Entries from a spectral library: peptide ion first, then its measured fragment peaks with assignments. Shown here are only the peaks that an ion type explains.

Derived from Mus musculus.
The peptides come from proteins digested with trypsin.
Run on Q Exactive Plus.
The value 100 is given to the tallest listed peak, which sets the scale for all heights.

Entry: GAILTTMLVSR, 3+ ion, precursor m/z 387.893
86.097	100	immonium L/I
101.071	6	a2
104.053	11	immonium M
129.066	4	b2
158.092	3	y1-17
175.119	14	y1
199.180	4	int IL-28
214.154	6	a3
227.175	2	int IL
242.150	89	b3
245.125	4	y2-17
262.151	9	y2
343.205	3	y3-18
361.219	22	y3
474.304	18	y4
605.339	4	y5
706.391	4	y6
807.435	4	y7
Match confidence: very high, 99%

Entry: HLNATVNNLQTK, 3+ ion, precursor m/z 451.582
101.071	35	immonium Q
110.072	95	immonium H
129.102	84	y1-18
130.086	27	y1-17
147.113	59	y1
223.155	26	a2
248.160	35	y2
251.150	70	b2
260.138	37	b5-18^2
347.182	34	b3-18
358.209	24	y3-18
365.193	43	b3
376.219	18	y3
436.230	60	b4
489.303	25	y4
519.268	100	b5-18
537.280	46	b5
700.363	34	y6-17
717.389	66	y6
Match confidence: very high, 99%

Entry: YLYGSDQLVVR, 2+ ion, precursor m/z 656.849
101.071	5	immonium Q
136.076	100	immonium Y
175.119	18	y1
221.091	4	int YG
249.160	65	a2
274.187	6	y2
277.155	21	b2
373.254	6	y3
486.341	5	y4
614.400	13	y5
729.424	7	y6
816.453	11	y7
873.478	45	y8
1036.542	60	y9
1149.620	4	y10
Match confidence: very high, 99%